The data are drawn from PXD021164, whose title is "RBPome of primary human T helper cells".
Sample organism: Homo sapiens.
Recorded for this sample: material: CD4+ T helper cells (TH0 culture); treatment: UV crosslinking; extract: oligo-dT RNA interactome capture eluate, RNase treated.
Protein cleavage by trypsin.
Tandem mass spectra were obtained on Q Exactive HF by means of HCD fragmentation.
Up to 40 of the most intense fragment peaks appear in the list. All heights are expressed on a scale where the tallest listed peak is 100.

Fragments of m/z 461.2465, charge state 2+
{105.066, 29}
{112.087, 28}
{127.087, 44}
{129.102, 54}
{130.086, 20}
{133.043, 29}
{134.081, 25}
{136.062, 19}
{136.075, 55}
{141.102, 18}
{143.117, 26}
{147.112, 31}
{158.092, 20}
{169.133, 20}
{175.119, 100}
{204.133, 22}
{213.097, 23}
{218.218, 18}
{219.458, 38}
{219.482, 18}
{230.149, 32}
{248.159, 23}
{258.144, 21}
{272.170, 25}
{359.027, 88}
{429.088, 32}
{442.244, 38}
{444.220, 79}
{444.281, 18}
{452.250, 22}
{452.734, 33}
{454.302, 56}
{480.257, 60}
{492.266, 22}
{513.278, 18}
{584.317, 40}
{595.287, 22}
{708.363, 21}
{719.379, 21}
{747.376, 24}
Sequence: [+57.0215]-RLDAAYR
Assignment confidence: 0.80
Also possible: n/a
Observed mass: 920.478 Da
Ion assignments: 175.119 y1, 480.257 y4, 136.075 imm(Y), 584.317 b5, 442.244 b3, 452.734 parent-NH3^2+, 112.087 imm(R-NH3), 747.376 b6, 595.287 y5, 452.250 parent-H2O^2+, 719.379 a6, 708.363 y6, 158.092 y1-NH3, 513.278 b4